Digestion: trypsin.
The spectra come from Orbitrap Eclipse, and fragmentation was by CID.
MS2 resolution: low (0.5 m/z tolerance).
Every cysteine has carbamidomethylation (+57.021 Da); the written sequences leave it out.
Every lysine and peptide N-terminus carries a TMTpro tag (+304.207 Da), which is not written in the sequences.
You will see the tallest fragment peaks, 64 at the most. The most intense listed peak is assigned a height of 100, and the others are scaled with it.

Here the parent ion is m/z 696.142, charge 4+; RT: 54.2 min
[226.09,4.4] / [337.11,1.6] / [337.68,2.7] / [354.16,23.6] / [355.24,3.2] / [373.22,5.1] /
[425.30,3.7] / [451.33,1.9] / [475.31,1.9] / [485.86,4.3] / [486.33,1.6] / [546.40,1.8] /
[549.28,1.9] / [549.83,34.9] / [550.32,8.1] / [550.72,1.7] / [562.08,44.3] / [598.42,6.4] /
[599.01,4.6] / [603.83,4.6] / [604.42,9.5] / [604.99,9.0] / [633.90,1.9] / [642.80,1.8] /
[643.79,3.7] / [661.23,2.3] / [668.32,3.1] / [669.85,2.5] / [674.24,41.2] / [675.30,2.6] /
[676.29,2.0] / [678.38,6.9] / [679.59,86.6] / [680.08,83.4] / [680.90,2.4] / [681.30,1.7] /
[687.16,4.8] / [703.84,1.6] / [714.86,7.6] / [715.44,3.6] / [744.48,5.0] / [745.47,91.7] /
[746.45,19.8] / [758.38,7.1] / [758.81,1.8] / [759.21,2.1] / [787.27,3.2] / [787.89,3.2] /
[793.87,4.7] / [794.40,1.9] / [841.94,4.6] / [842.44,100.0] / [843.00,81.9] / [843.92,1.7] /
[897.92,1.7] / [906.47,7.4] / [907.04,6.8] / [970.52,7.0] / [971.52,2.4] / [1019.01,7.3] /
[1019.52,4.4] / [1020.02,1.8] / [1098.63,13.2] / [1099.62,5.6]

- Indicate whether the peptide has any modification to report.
  No modification to report.

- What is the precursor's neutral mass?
  2780.539 Da, from (m/z − 1.00728) × 4.

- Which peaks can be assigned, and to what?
  451.33 is y1, 679.59 is y9²⁺, 714.86 is y10²⁺, 758.38 is y11²⁺, 793.87 is y12²⁺, 562.08 is y13³⁺, 906.47 is y14²⁺, 604.99 is y14³⁺, 1019.01 is y16²⁺, 680.08 is y16³⁺, 475.31 is b2, 745.47 is b5, 1098.63 is b8, 549.83 is b8²⁺, 668.32 is b11-H2O²⁺, 842.44 is y13²⁺ or b6, 746.45 is b5 iso1, 1099.62 is b8 iso1

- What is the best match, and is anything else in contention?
  VAAQAPQQPASAPLAENERPK
Match confidence: 99%

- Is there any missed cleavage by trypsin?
  Missed cleavages: none.

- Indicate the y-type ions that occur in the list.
  y1, y9, y10, y11, y12, y13, y14 and y16.